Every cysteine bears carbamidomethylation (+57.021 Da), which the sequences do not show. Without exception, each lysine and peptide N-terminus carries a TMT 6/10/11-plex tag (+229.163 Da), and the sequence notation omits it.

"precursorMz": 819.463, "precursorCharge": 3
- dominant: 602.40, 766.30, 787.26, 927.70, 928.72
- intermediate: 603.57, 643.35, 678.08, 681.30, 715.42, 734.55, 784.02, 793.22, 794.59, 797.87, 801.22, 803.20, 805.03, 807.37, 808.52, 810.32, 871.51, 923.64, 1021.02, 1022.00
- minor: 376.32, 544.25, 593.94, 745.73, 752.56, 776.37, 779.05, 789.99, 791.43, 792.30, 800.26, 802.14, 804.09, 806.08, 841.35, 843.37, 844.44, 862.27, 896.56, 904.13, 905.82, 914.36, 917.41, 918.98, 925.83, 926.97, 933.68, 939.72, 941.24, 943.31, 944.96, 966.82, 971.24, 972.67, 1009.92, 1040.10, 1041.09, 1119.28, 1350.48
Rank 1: VHTFAACAVVSLQQLPEK
Chance of being right: 98%
Calculated mass: 2455.3663 Da
Explained intensity: 31%
From protein: TATA-binding protein-associated factor 172 (BTAF1, O14981)
Residues: 856-873
Taxon: Homo sapiens
Marked peaks: 376.32 is y1, 602.40 is y3, 715.42 is y4, 843.37 is y5, 801.22 is y12++, 544.25 is b8++, 593.94 is b9++, 643.35 is b10++, 807.37 is b13++, 871.51 is b14++, 927.70 is b15++, 678.08 is b11-H2O++, 734.55 is b12-H2O++, 918.98 is b15-H2O++, 603.57 is y3 M+1, 844.44 is y5 M+1

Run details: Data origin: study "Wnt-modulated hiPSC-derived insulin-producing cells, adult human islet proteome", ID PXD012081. Sample from Homo sapiens. The sample: run type: fraction series; material: hiPSC-derived pancreatic endocrine cells and adult pancreatic islets (mixed in TMT pool); extract: basic pH reversed-phase peptide fraction. The protein sample was treated with trypsin for digestion. These are CID spectra acquired on Orbitrap Fusion. Fragment m/z values are accurate only to about 0.5.